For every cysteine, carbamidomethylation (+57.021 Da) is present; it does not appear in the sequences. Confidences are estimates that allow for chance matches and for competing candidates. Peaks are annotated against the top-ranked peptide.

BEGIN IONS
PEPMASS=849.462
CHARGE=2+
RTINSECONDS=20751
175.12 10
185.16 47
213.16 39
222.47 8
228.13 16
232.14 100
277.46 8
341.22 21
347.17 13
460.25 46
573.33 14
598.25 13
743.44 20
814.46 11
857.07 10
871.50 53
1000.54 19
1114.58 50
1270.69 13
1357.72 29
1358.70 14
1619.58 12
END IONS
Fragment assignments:
175.12,y1
232.14,y2
347.17,y3
460.25,y4
573.33,y5
743.44,y7
871.50,y9
1000.54,y10
1114.58,y11
1270.69,y13
1357.72,y14
213.16,b2
341.22,b3
185.16,a2
228.13,internal-VQ
Shortlist: {"LVQSGVNEGAGLILDGR": "99%"}
Modified residues: none; Chemical formula: C72H124N22O25; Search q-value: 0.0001; Protein match: methylmalonate-semialdehyde dehydrogenase (CoA acylating) (TRIADDRAFT_36962, B3RL88); Observed mass: 1696.909 Da; Order not shown by the fragments: L1-V2, G5-V6, G9-A10, G11-L12

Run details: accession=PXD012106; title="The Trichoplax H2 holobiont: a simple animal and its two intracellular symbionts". The sample was obtained from Trichoplax sp. H2. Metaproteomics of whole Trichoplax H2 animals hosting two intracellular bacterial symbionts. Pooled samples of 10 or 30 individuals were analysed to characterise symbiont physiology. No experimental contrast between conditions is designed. Enzymatic digestion was performed using trypsin. The peptide ions were fragmented by HCD; the mass spectrometer was Q Exactive.